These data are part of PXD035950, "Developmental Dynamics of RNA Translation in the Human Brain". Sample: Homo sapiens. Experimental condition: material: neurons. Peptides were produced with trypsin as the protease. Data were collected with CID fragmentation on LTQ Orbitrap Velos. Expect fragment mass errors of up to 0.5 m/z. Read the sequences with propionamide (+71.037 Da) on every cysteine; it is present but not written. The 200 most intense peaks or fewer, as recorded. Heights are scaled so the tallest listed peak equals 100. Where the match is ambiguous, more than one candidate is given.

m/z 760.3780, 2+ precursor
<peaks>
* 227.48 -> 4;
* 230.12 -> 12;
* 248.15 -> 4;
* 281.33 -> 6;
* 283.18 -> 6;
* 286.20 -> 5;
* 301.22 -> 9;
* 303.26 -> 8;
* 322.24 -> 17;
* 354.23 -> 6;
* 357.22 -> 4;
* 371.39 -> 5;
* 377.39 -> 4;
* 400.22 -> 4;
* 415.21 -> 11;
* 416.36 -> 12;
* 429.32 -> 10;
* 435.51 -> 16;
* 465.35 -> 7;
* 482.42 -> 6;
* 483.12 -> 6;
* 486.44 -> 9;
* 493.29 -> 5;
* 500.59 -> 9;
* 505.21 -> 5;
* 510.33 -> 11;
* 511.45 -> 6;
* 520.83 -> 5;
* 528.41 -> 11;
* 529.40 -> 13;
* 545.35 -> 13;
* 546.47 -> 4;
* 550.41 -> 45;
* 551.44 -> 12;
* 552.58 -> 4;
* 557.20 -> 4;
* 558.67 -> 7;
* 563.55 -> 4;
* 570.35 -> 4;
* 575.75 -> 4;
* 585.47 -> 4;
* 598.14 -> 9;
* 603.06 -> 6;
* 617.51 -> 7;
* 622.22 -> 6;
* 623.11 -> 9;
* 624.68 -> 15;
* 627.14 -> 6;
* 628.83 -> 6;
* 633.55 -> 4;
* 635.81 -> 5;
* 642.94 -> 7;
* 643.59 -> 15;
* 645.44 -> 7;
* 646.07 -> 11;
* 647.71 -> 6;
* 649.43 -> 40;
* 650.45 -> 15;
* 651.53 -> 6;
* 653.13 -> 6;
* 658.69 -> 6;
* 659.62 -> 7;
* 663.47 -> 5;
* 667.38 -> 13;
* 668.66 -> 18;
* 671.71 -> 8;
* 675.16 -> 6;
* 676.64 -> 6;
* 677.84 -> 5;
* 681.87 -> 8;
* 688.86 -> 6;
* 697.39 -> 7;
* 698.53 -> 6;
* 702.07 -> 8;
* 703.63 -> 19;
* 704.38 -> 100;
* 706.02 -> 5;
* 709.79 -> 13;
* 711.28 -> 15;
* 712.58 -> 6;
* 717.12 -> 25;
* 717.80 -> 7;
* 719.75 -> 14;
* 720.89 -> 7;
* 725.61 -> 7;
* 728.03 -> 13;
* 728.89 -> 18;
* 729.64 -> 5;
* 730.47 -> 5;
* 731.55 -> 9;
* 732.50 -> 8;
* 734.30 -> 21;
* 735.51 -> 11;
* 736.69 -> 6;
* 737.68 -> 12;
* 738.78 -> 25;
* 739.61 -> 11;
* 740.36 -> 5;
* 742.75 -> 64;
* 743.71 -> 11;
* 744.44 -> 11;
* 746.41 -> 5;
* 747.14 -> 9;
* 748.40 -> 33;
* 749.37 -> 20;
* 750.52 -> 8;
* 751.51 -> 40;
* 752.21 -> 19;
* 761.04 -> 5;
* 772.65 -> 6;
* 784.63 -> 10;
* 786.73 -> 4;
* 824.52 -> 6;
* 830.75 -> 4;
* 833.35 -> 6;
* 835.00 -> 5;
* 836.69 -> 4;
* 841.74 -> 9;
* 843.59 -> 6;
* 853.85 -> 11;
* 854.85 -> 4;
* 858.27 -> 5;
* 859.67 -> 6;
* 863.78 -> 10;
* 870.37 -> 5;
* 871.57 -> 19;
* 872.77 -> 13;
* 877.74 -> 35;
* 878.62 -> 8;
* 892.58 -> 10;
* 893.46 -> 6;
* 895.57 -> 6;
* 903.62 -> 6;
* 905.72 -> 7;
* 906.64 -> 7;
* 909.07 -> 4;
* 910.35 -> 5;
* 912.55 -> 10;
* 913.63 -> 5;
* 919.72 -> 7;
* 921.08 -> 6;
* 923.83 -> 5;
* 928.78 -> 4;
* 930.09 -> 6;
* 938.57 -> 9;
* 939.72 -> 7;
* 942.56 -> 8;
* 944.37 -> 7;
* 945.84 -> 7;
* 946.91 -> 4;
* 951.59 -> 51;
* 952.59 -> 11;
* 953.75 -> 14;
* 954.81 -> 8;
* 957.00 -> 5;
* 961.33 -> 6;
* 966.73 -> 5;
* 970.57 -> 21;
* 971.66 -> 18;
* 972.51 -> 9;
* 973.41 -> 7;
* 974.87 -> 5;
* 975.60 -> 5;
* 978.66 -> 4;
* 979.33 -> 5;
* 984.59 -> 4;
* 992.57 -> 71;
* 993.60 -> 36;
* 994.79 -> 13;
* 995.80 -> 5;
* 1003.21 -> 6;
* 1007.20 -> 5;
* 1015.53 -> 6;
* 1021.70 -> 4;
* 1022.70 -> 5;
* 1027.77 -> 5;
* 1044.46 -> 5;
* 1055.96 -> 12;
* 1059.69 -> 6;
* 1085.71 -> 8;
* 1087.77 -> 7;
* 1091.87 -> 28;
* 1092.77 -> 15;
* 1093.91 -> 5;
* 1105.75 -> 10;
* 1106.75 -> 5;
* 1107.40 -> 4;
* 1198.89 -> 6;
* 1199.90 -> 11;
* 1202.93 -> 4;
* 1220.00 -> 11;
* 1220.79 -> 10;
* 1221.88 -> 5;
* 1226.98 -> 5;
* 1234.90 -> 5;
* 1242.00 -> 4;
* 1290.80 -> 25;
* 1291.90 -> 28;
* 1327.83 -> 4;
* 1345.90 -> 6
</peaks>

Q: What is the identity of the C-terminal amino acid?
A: R, that is, arginine.

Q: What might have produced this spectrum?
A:
1. TQAQVDEVVDIM[+15.9949]R	high, 99%

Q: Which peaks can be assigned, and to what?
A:
230.12 b2+
301.22 b3+
322.24 y2+
429.32 b4+
510.33 b5-H2O+
528.41 b5+
550.41 y4+
551.44 y4+ M+1
646.07 y11++
649.43 y5+
650.45 y5+ M+1
730.47 y6-H2O+
744.44 a7+
748.40 y6+
749.37 y6+ M+1
751.51 parent-H2O++
871.57 b8+
877.74 y7+
878.62 y7+ M+1
970.57 b9+
975.60 y8-NH3+
992.57 y8+
993.60 y8+ M+1
1085.71 b10+
1290.80 y11+

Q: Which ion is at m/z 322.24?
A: Ion: y2+. m/z: 322.24. Corresponds to the last 2 residues (MR), charge 1+.

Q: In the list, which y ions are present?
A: y2, y4, y5, y6, y7, y8 and y11.